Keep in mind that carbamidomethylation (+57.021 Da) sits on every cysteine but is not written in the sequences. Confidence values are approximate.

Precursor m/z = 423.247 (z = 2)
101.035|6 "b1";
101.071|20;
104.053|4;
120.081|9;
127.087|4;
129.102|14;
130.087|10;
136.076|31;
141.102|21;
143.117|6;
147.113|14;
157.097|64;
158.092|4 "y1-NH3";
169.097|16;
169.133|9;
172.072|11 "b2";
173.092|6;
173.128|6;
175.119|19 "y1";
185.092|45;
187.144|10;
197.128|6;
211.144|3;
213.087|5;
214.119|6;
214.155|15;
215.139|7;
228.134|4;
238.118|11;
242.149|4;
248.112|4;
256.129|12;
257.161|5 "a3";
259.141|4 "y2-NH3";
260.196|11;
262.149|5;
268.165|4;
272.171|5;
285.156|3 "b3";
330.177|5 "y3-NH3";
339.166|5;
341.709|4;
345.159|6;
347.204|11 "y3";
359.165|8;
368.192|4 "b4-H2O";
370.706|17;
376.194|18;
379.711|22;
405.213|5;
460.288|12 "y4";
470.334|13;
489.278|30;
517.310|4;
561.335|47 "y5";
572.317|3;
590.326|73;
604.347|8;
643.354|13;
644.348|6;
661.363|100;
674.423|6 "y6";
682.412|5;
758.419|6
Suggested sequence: [Carbamyl]-GAITIATR (strong, 85%)
Modifications: carbamylation on the N-terminus
Chemical formula: C35H64N12O12
Monoisotopic mass: 844.4767 Da
Cleavages seen: 6 of 7

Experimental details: Proteins were proteolysed with trypsin. Note that the instrument was Q Exactive.